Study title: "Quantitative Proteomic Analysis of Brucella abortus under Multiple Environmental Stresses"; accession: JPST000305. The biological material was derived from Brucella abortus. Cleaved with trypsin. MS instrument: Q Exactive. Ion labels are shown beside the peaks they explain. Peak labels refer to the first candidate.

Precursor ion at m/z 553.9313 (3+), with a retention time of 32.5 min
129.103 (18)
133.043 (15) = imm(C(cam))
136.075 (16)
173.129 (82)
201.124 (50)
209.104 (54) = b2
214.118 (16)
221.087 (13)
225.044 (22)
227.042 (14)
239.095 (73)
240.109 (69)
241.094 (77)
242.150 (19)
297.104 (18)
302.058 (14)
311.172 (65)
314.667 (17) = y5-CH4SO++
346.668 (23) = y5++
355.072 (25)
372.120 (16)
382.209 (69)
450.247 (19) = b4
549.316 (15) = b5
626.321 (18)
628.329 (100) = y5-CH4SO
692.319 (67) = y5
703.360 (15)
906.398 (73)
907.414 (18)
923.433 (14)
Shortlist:
1. AHIQVC[+57.0215]GTTPC[+57.0215]M[+15.9949]LR (90%)
PTMs: carbamidomethylation on C6, carbamidomethylation on C11 and oxidation on M12
Theoretical neutral mass: 1658.7691 Da
Precursor error: +1.8 ppm
Bonds covered: 4 of 13
Protein match: NuoE, NADH dehydrogenase I, E subunit (nuoE, Q57DU7)
Taxon: Brucella abortus
Residues the ladder does not order: A1-H2, I3-Q4, C6-T9, P10-R14